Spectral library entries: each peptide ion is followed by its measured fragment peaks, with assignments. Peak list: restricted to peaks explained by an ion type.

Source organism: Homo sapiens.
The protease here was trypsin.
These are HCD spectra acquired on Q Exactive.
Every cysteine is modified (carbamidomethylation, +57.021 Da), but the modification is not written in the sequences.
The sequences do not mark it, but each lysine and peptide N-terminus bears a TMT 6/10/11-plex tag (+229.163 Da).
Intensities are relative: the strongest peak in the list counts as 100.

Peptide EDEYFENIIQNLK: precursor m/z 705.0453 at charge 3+
120.081 = 44 imm F
136.076 = 11 imm Y
200.140 = 8 int NI-CO
226.082 = 18 int EN-H2O
228.134 = 4 int NI
230.170 = 37 cleaved tag
242.150 = 6 int IQ
243.109 = 4 int QN
244.093 = 9 int EN
249.123 = 3 int FE-CO
277.118 = 12 int FE
356.193 = 5 int IQN
359.213 = 6 b_1
376.276 = 77 y_1
391.161 = 5 int FEN
474.240 = 27 b_2
489.360 = 37 y_2
575.288 = 8 a_3
586.377 = 6 y_3-NH3
603.283 = 52 b_3
603.403 = 55 y_3
713.452 = 8 y_4-H2O
714.435 = 31 y_4-NH3
731.462 = 46 y_4
738.351 = 15 a_4
748.336 = 3 b_4-H2O
766.346 = 100 b_4
827.519 = 5 y_5-NH3
844.546 = 26 y_5
885.420 = 14 a_5
913.415 = 54 b_5
1014.461 = 8 a_6
1042.457 = 56 b_6
1128.504 = 15 a_7
1156.500 = 84 b_7
1241.597 = 4 a_8
1269.583 = 10 b_8
ID confidence: firm, 99%